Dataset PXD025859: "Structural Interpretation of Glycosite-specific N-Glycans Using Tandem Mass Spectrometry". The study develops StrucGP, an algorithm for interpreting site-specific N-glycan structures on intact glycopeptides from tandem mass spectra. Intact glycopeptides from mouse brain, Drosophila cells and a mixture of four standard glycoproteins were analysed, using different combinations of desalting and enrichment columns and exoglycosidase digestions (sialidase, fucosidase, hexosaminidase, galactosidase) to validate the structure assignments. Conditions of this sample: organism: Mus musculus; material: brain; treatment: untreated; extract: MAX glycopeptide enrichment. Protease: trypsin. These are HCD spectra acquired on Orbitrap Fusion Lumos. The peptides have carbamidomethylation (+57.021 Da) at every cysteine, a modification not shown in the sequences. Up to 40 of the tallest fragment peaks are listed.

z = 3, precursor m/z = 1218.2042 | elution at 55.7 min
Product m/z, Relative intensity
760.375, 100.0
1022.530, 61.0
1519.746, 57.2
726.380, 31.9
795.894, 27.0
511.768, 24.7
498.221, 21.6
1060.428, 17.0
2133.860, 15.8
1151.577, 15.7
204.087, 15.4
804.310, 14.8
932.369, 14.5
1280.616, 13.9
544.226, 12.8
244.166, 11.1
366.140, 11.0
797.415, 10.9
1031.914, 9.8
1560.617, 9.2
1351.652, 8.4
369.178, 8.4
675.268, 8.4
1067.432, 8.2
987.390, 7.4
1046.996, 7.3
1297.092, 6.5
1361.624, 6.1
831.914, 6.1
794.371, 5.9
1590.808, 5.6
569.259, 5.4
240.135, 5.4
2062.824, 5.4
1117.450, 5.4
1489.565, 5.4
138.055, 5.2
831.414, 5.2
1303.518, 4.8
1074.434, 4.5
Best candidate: AEDEVMEGAQGGEDAATGDSAAAPAAEEPQAPAENAPK - 99%
Elemental formula: C148H230N42O64S | Calculated mass: 3651.5755 Da | Precursor error: +4.2 ppm | Matched intensity: 85% | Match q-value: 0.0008 | Protein match: Nucleosome assembly protein 1-like 5 (Nap1l5, Q9JJF0) | Protein's organism: Mus musculus | Measured neutral mass: 3651.591 Da | Order taken from the database: A1-V5, G8-A9, G12-E13, D14-A16, T17-A21, P24-A25, P29-Q30, P32-A36, P37-K38
Peak annotations: {"240.135": "int(AAP)", "244.166": "y2", "369.178": "int(PAAE)", "498.221": "int(PAAEE)", "511.768": "y10^2", "544.226": "b5", "675.268": "b6", "726.380": "y7", "760.375": "y15^2", "795.894": "y16^2", "797.415": "y8", "804.310": "b7", "831.414": "y17^2", "831.914": "y17^2+i", "932.369": "b9", "1022.530": "y10", "1046.996": "y22^2", "1060.428": "b10", "1117.450": "b11", "1151.577": "y11", "1280.616": "y12", "1297.092": "y28^2", "1303.518": "b13", "1351.652": "y13", "1519.746": "y15", "1560.617": "b16", "2062.824": "b22", "2133.860": "b23"}